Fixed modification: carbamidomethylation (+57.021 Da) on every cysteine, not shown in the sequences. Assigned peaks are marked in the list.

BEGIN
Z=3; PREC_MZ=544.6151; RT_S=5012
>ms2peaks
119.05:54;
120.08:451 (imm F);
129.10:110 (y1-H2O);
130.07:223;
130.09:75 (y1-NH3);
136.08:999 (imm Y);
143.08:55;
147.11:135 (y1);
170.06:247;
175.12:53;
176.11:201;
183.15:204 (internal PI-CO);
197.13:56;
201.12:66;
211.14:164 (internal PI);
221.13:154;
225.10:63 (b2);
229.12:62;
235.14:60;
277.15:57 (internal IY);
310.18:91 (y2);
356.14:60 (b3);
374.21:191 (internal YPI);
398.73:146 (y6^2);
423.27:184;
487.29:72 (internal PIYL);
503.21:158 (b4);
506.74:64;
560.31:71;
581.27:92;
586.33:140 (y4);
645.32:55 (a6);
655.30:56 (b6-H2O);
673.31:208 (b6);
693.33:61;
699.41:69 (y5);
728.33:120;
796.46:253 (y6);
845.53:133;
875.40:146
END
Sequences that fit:
1. HSMFIGYPIYLYK (firm, 99%)
Mods: none | Chemical formula: C81H114N16O18S | Mass error: +1.0 ppm | Share of listed intensity explained: 64% | Bond coverage: 9 of 12 | Protein match: Heat shock protein 90 (GL50803_0098054, A0A644F9H9) | Position in protein: 200-212 | Protein's organism: Giardia intestinalis | Measured neutral mass: 1630.823 Da | Order taken from the database: H1-S2, I5-G6, Y10-L11

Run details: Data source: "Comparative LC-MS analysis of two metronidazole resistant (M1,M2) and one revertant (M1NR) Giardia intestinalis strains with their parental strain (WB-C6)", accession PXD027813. Biological source: Giardia lamblia ATCC 50803. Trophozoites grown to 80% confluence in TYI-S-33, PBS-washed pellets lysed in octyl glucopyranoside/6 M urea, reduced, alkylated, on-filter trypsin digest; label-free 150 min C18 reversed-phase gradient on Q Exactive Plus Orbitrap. Recorded for this sample: material: trophozoite cells; medium: TYI-S-33; strain: WB-C6; genotype: parental, metronidazole sensitive. Proteolysis: trypsin. Run on Q Exactive Plus, fragmented with HCD.